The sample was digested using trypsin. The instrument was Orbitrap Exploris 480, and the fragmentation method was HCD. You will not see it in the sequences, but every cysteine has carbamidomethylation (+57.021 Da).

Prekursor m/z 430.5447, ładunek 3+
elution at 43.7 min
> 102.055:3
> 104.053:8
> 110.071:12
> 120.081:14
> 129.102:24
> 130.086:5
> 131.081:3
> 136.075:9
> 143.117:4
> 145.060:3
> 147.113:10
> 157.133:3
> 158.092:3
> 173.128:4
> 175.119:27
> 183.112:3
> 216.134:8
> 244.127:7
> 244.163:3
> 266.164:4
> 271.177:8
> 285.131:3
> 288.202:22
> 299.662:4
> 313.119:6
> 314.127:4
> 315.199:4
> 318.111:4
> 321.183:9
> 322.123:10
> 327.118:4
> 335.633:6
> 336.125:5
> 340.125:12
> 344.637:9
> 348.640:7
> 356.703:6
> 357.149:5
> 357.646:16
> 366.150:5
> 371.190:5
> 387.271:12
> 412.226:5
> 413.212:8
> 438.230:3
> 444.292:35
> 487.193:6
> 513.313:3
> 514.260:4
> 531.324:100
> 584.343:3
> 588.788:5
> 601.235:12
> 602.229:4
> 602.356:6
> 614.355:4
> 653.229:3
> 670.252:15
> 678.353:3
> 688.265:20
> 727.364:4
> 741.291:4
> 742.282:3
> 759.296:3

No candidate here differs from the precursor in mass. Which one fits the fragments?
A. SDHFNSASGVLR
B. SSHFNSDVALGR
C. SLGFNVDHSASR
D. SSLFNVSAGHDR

A - SDHFNSASGVLR. Ion matches (b and y): 13 for A, 1 for B, 1 for C and 2 for D.

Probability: 0.99
Marked peaks: 110.071 imm(H), 120.081 imm(F), 145.060 SG internal, 158.092 y(1)-NH3, 175.119 y(1), 244.127 SGV internal, 266.164 y(5)++, 271.177 y(2)-NH3, 285.131 HF internal, 288.202 y(2), 335.633 b(6)-H2O++, 336.125 b(6)-NH3++, 340.125 b(3), 344.637 b(6)++, 387.271 y(3), 444.292 y(4), 487.193 b(4), 513.313 y(5)-H2O, 531.324 y(5), 584.343 y(6)-H2O, 601.235 b(5), 602.356 y(6), 670.252 b(6)-H2O, 688.265 b(6), 741.291 b(7)-H2O, 742.282 b(7)-NH3, 759.296 b(7)